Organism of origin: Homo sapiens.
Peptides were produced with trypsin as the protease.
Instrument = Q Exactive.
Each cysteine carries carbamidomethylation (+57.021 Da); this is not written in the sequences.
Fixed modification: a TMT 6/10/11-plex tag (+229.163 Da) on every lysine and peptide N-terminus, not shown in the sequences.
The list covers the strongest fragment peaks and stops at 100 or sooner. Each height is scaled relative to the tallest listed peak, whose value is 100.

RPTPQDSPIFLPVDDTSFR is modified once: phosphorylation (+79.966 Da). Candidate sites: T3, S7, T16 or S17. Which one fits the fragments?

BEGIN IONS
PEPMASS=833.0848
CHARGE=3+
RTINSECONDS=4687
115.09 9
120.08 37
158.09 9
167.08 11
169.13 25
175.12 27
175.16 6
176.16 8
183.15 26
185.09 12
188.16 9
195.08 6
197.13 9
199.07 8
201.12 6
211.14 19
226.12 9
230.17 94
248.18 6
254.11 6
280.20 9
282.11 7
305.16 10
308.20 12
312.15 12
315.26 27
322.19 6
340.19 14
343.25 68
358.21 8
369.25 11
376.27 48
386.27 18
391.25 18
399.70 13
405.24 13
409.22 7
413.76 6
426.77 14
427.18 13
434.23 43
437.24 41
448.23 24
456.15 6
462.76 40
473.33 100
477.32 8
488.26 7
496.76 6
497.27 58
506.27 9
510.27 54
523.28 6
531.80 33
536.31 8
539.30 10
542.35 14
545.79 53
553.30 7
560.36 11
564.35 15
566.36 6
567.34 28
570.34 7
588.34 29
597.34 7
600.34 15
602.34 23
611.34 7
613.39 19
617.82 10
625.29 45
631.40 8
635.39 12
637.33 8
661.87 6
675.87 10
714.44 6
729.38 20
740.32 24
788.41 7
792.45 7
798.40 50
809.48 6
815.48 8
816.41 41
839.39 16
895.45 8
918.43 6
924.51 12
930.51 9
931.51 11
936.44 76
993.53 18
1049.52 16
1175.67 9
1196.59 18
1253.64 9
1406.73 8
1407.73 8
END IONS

Answer: S7 (RPTPQDS[+79.9663]PIFLPVDDTSFR). The observation of b5 2+ at 405.24, b6 2+ at 462.76 and b6 at 924.51 is consistent with S7 and inconsistent with T3. A fit to y4 at 510.27, y5 at 625.29 and y8 at 936.44 is obtained with S7 and not with T16. Modification at S7 explains y4 at 510.27, y5 at 625.29 and y8 at 936.44; modification at S17 does not.

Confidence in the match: 0.99
Fragment assignments:
intact tag	230.17
y8	936.44
b7-H3PO4 2+	497.27
y4	510.27
b8-H3PO4 2+	545.79
y5	625.29
b6 2+	462.76
immonium F	120.08
b3-NH3	567.34
y1	175.12
y6	740.32
b9-H3PO4 2+	602.34
b1	386.27
b7-H3PO4	993.53
y10	1196.59
y9	1049.52
y7	839.39
int PVDD	427.18
b5 2+	405.24
int PVD	312.15
b6	924.51
y2-NH3	305.16
b10-H3PO4 2+	675.87
y1-NH3	158.09
y12 M+1	1407.73
y12	1406.73
int PIF	358.21
y3	409.22
b5-NH3	792.45
y8-H2O	918.43
b3-H2O	566.36
y2	322.19
b5	809.48